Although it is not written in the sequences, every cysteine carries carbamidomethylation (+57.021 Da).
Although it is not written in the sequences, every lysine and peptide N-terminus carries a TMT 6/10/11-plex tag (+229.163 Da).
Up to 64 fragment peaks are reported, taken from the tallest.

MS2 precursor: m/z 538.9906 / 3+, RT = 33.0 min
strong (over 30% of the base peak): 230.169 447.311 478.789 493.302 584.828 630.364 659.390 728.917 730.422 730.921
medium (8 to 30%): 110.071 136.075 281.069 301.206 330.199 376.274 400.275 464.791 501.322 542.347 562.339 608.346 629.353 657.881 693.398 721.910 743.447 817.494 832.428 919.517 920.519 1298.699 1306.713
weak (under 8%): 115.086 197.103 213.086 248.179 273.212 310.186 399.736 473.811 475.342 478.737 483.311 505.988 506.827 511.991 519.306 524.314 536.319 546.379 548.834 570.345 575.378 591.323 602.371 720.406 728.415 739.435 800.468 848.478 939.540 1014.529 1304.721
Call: AVTELGRPDAK
Confidence: high
Also possible: none found
Elemental formula: C65[13C]8H125N17[15N]2O21
Monoisotopic mass: 1613.9507 Da
Explained intensity: 47%
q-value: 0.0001
Precursor neutral mass: 1613.950 Da
Residues the ladder does not order: none
Fragment ions: y1 at 376.274, y2 at 447.311, y3 at 562.339, y4 at 659.390, y4^2 at 330.199, y7^2 at 493.302, y9^2 at 608.346, y10^2 at 657.881, b1 at 301.206, b2 at 400.275, b3 at 501.322, b4 at 630.364, b5 at 743.447, b6 at 800.468, b7^2 at 478.789, b9^2 at 584.828, y5-NH3^2 at 399.736, b3-H2O at 483.311, b7-NH3 at 939.540, a1 at 273.212, a4 at 602.371, PD internal at 213.086, whole tag at 230.169

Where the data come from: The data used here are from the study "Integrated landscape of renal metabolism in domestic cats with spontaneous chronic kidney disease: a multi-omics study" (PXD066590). Species sampled: Felis catus. The sample: material: kidney cortex. Protein cleavage by trypsin. The instrument used was Orbitrap Fusion Lumos.